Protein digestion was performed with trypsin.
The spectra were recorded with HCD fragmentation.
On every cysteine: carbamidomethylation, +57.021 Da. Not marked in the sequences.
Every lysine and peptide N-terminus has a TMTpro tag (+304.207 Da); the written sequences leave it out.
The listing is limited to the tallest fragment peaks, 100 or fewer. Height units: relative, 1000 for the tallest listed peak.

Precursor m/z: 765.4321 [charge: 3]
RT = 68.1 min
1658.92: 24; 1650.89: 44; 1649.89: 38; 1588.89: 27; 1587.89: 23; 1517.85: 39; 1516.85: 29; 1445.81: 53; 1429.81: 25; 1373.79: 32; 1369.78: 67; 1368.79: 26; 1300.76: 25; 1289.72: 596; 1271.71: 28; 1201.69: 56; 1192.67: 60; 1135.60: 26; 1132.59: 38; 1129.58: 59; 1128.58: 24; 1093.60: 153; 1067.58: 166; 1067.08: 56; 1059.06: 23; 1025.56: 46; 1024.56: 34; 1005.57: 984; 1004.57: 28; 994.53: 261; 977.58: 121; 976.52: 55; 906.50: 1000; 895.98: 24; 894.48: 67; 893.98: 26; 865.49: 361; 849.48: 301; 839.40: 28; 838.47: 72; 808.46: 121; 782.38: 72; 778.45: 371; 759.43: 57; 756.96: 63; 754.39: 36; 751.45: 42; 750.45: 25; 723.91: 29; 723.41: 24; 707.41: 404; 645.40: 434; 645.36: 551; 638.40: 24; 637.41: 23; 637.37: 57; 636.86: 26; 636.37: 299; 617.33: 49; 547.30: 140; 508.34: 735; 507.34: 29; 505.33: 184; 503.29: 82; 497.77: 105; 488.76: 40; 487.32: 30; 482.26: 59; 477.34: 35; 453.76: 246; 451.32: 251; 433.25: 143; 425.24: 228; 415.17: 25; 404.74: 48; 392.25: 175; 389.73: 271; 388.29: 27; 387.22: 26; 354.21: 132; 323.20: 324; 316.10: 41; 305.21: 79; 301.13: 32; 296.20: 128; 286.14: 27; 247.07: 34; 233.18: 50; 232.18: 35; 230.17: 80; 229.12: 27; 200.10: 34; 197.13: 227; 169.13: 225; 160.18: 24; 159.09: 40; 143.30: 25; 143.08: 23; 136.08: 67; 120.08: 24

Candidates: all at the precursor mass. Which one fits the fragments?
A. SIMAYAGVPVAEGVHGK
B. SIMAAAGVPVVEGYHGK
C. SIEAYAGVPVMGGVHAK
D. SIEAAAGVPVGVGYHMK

Answer B: SIMAAAGVPVVEGYHGK.

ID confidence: 0.99
Assigned peaks: 136.08 -> imm. Y | 143.08 -> internal-AA | 169.13 -> internal-VP-CO | 197.13 -> internal-VP | 200.10 -> internal-AAG | 229.12 -> internal-VE | 286.14 -> internal-VEG | 296.20 -> internal-VPV | 301.13 -> internal-YH | 305.21 -> cleaved tag | 323.20 -> y3 2+ | 392.25 -> b1 | 404.74 -> y4 2+ | 433.25 -> y5 2+ | 451.32 -> y1 | 477.34 -> a2 | 482.26 -> internal-PVVEG | 487.32 -> b2-H2O | 488.76 -> y6-H2O 2+ | 497.77 -> y6 2+ | 505.33 -> b2 | 508.34 -> y2 | 547.30 -> y7 2+ | 636.37 -> b3 | 645.36 -> y9 2+ | 645.40 -> y3 | 707.41 -> b4 | 723.41 -> y11 2+ | 723.91 -> y11 2+ iso1 | 750.45 -> a5 | 759.43 -> parent-H2O 3+ | 778.45 -> b5 | 808.46 -> y4 | 849.48 -> b6 | 865.49 -> y5 | 893.98 -> b15 2+ | 906.50 -> b7 | 976.52 -> y6-H2O | 977.58 -> a8 | 994.53 -> y6 | 1005.57 -> b8 | 1093.60 -> y7 | 1192.67 -> y8 | 1201.69 -> b10 | 1271.71 -> y9-H2O | 1289.72 -> y9 | 1300.76 -> b11 | 1429.81 -> b12 | 1445.81 -> y11 | 1516.85 -> y12 | 1517.85 -> y12 iso1 | 1587.89 -> y13 | 1588.89 -> y13 iso1 | 1649.89 -> b14 | 1650.89 -> b14 iso1 | 1658.92 -> y14